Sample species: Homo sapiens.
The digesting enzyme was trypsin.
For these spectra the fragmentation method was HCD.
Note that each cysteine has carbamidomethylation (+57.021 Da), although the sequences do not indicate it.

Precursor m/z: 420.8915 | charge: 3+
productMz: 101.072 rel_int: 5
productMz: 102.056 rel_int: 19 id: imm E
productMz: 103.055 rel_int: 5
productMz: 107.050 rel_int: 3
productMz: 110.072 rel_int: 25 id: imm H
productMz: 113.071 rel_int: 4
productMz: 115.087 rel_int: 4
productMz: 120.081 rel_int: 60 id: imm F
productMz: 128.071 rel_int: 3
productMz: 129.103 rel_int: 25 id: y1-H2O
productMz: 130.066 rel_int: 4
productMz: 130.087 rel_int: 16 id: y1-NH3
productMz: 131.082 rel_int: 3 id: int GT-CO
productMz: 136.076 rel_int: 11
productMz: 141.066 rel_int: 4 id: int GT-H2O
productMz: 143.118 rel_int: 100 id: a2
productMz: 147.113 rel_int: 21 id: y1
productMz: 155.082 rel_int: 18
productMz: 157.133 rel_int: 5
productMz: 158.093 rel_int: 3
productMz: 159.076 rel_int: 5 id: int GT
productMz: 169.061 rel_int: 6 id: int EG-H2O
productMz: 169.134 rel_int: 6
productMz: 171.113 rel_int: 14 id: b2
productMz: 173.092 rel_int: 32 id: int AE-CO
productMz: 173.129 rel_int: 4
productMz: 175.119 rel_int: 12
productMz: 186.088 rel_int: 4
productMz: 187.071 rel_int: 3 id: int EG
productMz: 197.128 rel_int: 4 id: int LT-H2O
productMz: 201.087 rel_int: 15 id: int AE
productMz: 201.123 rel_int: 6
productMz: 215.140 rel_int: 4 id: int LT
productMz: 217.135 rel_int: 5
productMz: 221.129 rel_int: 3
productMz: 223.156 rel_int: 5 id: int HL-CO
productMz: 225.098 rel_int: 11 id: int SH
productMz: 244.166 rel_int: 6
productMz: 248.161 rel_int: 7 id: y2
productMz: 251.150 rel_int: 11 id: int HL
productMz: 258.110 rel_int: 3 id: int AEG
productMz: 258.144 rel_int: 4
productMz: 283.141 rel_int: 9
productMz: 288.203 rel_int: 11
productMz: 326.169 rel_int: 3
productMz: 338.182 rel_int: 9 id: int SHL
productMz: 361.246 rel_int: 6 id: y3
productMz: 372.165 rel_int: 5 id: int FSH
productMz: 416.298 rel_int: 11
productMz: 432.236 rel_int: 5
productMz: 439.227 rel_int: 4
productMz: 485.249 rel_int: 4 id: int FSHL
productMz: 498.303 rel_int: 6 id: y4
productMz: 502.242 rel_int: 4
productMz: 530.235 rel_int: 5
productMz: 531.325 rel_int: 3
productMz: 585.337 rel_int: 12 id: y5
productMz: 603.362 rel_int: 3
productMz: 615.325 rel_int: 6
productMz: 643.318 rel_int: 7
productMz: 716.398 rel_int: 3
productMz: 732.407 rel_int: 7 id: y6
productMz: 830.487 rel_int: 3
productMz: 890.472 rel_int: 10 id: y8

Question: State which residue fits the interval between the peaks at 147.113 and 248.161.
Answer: The peaks are 101.048 apart, matching threonine (T) with residue mass 101.048.

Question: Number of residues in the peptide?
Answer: It contains 12 residues.

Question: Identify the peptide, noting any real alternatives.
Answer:
#1 GIAEGTFSHLTK [99%]

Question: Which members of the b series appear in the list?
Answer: b2.

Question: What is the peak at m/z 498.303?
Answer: m/z 498.303 is identified as y4, representing the last 4 residues (HLTK), charge 1+.

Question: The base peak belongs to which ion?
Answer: m/z 143.118 corresponds to a2, i.e. the first 2 residues (GI), charge 1+, minus CO.

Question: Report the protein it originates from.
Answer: Leucine-rich repeat transmembrane protein FLRT2 (FLRT2, O43155), residues 220 to 231.